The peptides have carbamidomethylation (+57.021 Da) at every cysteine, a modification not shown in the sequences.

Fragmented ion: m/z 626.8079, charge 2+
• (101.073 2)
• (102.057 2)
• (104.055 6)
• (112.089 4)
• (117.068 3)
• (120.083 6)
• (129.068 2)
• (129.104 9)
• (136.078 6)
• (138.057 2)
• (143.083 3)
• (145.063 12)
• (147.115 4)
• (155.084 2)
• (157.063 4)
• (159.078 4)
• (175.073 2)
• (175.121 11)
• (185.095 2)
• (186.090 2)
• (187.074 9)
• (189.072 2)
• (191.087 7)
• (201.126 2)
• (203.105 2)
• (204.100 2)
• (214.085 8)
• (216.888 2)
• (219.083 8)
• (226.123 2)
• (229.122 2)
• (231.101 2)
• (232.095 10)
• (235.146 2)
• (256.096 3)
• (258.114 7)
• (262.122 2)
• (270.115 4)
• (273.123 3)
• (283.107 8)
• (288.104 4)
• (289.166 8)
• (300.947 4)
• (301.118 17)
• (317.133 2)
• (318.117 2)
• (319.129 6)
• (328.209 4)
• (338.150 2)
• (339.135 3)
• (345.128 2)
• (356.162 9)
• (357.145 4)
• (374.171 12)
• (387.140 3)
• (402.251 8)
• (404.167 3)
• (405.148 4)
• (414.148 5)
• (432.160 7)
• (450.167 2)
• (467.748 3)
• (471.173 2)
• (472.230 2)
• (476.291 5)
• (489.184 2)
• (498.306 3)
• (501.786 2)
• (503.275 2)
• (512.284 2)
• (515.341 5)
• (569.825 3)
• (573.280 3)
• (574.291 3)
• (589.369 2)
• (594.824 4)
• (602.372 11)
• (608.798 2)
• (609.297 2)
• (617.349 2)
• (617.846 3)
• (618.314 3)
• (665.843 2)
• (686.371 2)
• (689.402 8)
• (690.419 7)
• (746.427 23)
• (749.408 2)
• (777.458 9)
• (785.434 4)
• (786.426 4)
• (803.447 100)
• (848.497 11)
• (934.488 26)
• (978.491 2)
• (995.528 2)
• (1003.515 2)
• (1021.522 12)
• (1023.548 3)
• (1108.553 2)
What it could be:
1. SGSSMGGSSLLNR (confident)
PTMs: none; Chemical formula: C48H85N17O20S; Monoisotopic mass: 1251.5877 Da; Share of listed intensity explained: 59%; Bonds covered: 11 of 12; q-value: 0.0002; Organism: Carnobacterium maltaromaticum; Order not fixed by the main ion series: S1-G2
Annotated peaks: y_8 (803.447); y_9 (934.488); y_7 (746.427); b_4-H2O (301.118); y_10 (1021.522); b_2 (145.063); y_5 (602.372); y_1 (175.121); b_3 (232.095); y_6 (689.402); y_3 (402.251); b_3-H2O (214.085); y_2 (289.166); internal SM (219.083); internal SM-CO (191.087); b_5-H2O (432.160); b_4 (319.129); imm. M (104.055); y_4 (515.341); y_8-NH3 (786.426); internal SS-H2O (157.063); imm. R-NH3 (112.089); y_8-H2O (785.434); y_4-NH3 (498.306); y_9 2+ (467.748); a_2 (117.068); y_12-H2O 2+ (574.291); b_6-H2O (489.184); internal SL (201.126); y_11 (1108.553); internal SS (175.073); a_3 (204.100); y_10-H2O (1003.515); internal MG (189.072); b_5 (450.167)

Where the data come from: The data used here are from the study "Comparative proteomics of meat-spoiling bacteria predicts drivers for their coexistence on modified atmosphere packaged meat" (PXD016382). Sample details: material: bacterial cells; medium: meat simulation medium; time: exponential growth phase. Enzyme used for proteolysis: trypsin. The measurements used Q Exactive HF-X as the mass spectrometer and HCD for fragmentation.